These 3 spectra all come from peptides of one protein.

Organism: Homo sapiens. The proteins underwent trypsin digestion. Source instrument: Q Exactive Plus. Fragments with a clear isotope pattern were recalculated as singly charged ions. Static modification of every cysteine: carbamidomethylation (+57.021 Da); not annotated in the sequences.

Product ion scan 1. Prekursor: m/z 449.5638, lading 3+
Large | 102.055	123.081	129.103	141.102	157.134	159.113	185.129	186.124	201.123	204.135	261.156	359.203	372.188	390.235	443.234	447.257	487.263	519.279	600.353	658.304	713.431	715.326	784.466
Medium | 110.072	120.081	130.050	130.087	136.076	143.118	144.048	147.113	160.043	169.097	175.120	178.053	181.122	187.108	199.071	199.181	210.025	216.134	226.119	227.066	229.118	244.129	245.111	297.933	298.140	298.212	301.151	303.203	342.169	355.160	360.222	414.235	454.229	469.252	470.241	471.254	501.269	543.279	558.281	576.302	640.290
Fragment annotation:
mz,ion
147.113,y1 +K
204.135,y2 +G
303.203,y3 +V
390.235,y4 +S
519.279,y5 +E
186.124,b2 +GK
301.151,b3 +D
372.188,b4 +A
471.254,b5 +V
715.326,b7 +ED
129.103,y1-H2O
130.087,y1-NH3
187.108,y2-NH3
501.269,y5-H2O
169.097,b2-NH3
355.160,b4-NH3
454.229,b5-NH3
226.119,int. SVG-H2O
244.129,int. SVG
414.235,int. KDAV
102.055,Imm-E
Sequence: GKDAVEDLESVGK
ID confidence: firm, 99%
Next best: none in contention

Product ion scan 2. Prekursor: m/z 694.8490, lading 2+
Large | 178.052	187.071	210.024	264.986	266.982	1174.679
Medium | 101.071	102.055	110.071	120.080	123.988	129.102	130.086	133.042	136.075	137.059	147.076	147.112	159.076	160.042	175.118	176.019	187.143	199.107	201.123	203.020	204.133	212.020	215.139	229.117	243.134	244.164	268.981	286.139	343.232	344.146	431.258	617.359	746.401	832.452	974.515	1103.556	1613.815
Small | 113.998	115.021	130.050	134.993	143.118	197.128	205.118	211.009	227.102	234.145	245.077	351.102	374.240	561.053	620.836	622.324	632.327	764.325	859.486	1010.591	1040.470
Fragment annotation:
mz,ion
374.240,y4
431.258,y5 +G
617.359,y7 +SV
746.401,y8 +E
859.486,y9 +L
974.515,y10 +D
1103.556,y11 +E
187.071,b2 +DA
286.139,b3 +V
159.076,a2
102.055,Imm-E
Sequence: DAVEDLESVGKGAV
ID confidence: firm, 99%
Next best: none in contention

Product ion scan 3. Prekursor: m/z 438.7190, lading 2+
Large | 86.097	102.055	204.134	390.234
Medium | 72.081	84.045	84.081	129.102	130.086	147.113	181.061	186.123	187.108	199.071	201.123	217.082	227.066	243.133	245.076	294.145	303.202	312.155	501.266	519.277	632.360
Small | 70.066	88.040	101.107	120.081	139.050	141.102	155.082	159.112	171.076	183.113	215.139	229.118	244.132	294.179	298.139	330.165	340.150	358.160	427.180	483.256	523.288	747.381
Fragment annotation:
mz,ion
147.113,y1 +K
204.134,y2 +G
303.202,y3 +V
390.234,y4 +S
519.277,y5 +E
632.360,y6 +L
747.381,y7 +D
245.076,b2 +ED
358.160,b3 +L
129.102,y1-H2O
130.086,y1-NH3
186.123,y2-H2O
187.108,y2-NH3
501.266,y5-H2O
227.066,b2-H2O
340.150,b3-H2O
102.055,a1
217.082,a2
330.165,a3
201.123,int. DL-CO
215.139,int. LE-CO
229.118,int. DL
243.133,int. LE
72.081,Imm-V
84.045,Imm-E-H2O
84.081,Imm-K-NH3
86.097,Imm-L/I
88.040,Imm-D
101.107,Imm-K
Sequence: EDLESVGK
ID confidence: firm, 99%
Next best: none in contention

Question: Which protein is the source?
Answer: Dermcidin (DCD, P81605).

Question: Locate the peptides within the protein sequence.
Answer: GKDAVEDLESVGK (84-96), DAVEDLESVGKGAV (86-99), EDLESVGK (89-96).

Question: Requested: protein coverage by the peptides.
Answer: They account for 16 of the protein's 110 residues (15%).